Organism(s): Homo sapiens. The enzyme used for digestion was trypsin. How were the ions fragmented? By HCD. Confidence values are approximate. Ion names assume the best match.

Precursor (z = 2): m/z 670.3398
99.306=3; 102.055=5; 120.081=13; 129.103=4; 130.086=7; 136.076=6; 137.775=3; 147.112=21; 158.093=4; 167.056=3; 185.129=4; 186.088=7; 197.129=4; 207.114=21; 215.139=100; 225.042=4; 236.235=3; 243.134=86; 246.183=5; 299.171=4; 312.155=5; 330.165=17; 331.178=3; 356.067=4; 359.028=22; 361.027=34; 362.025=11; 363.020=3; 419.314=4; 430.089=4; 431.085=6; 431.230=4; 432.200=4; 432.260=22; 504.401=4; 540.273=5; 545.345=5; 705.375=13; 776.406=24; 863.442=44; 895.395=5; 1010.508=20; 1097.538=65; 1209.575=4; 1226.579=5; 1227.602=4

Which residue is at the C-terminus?
K, lysine.

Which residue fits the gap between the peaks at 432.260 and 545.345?
The peaks are 113.085 apart, matching leucine or isoleucine (L/I) with residue mass 113.084.

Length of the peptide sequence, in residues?
The peptide has 11 residues.

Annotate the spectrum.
{"147.112": "y1", "246.183": "y2", "432.260": "y3", "545.345": "y4", "705.375": "y5", "776.406": "y6", "863.442": "y7", "1010.508": "y8", "1097.538": "y9", "1226.579": "y10", "243.134": "b2", "330.165": "b3", "129.103": "y1-H2O", "130.086": "y1-NH3", "540.273": "y9-H2O++", "1209.575": "y10-NH3", "312.155": "b3-H2O", "215.139": "a2", "102.055": "immonium E", "120.081": "immonium F"}

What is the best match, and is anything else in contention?
LESFSAC(cam)IWVK
How sure: 99%
Alternative assignments: n/a

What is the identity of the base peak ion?
The signal at m/z 215.139 corresponds to a2, namely the first 2 residues (LE), charge 1+, minus CO.

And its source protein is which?
Pentraxin-related protein PTX3 (PTX3, P26022), residues 204 to 214.